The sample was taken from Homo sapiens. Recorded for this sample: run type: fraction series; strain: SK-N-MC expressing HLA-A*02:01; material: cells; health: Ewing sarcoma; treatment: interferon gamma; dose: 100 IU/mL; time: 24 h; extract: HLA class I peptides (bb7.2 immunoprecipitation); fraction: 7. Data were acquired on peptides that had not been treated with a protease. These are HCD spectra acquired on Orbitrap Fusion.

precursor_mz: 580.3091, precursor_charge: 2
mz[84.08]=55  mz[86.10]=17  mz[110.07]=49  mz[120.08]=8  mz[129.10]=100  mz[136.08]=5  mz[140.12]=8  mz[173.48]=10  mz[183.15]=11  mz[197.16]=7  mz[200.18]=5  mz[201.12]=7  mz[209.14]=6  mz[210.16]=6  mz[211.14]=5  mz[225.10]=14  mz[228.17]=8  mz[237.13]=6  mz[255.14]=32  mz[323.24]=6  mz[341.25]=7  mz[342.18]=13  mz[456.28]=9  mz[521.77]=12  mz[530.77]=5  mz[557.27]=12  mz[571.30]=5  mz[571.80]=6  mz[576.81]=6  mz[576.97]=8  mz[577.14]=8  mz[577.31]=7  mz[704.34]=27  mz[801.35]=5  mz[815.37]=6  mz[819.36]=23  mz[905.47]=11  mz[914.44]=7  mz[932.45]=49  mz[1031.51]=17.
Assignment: KVIDFGSASHV (0.99)
Modifications: none
Formula: C52H82N14O16
Precursor error: +0.3 ppm
Intensity explained: 68%
Cleavages seen: 8 of 10
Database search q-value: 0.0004
Residues the ladder does not order: G6-A8
Identified fragments: 255.14 y2, 342.18 y3, 557.27 y6, 704.34 y7, 819.36 y8, 932.45 y9, 1031.51 y10, 228.17 b2, 341.25 b3, 456.28 b4, 905.47 b9, 521.77 b10 2+, 237.13 y2-H2O, 801.35 y8-H2O, 914.44 y9-H2O, 210.16 b2-H2O, 211.14 b2-NH3, 323.24 b3-H2O, 200.18 a2, 571.30 prec-H2O 2+, 571.80 prec-NH3 2+, 225.10 internal SH, 84.08 Imm-K-NH3, 86.10 Imm-L/I, 110.07 Imm-H, 120.08 Imm-F